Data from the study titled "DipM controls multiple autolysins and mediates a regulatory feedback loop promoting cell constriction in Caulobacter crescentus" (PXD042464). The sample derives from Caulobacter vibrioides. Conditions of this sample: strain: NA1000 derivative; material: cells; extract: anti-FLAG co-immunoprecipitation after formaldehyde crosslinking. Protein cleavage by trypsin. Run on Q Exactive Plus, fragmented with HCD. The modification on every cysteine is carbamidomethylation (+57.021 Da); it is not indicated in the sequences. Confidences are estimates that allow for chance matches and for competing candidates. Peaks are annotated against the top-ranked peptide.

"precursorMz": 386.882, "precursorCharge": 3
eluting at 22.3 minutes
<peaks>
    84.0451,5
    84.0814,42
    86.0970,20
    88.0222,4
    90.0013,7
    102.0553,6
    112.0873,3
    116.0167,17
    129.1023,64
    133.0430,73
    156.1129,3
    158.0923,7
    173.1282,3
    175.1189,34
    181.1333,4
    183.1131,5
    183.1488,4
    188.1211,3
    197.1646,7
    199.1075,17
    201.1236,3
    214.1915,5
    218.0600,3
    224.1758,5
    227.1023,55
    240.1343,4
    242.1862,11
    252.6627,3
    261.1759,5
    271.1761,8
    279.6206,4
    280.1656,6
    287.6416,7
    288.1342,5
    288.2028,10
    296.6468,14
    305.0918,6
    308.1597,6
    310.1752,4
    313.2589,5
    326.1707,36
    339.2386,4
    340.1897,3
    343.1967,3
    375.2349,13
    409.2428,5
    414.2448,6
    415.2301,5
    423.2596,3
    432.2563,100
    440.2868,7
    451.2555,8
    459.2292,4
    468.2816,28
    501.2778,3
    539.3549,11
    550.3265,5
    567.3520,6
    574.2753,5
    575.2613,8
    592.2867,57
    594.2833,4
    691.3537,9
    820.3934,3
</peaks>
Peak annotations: y(1) at 175.12, y(2) at 288.20, y(3) at 375.23, y(3) 2+ at 188.12, y(4) at 432.26, y(5) at 592.29, y(5) 2+ at 296.65, y(6) at 691.35, y(7) at 820.39, y(8) 2+ at 459.23, b(2) at 242.19, b(3) at 339.24, b(4) at 468.28, b(5) at 567.35, y(1)-NH3 at 158.09, y(2)-NH3 at 271.18, y(4)-H2O at 414.24, y(4)-NH3 at 415.23, y(5)-H2O at 574.28, y(5)-NH3 at 575.26, y(5)-H2O 2+ at 287.64, y(5)-NH3 2+ at 288.13, b(2)-H2O at 224.18, b(4)-NH3 at 451.26, b(5)-NH3 at 550.33, a(2) at 214.19, a(4) at 440.29, a(5) at 539.35, SL-CO internal at 173.13, SL-H2O internal at 183.11, PE-CO internal at 199.11, SL internal at 201.12, CG internal at 218.06, PE internal at 227.10, CGS internal at 305.09, PEV-H2O internal at 308.16, PEV internal at 326.17, E-H2O immonium at 84.05, K-NH3 immonium at 84.08, L/I immonium at 86.10, E immonium at 102.06, R-NH3 immonium at 112.09, C(cam) immonium at 133.04
Sequence: KIPEVCGSLR
How sure: 99%
Modifications: only the fixed ones; Share of listed intensity explained: 80%; Order taken from the database: K1-I2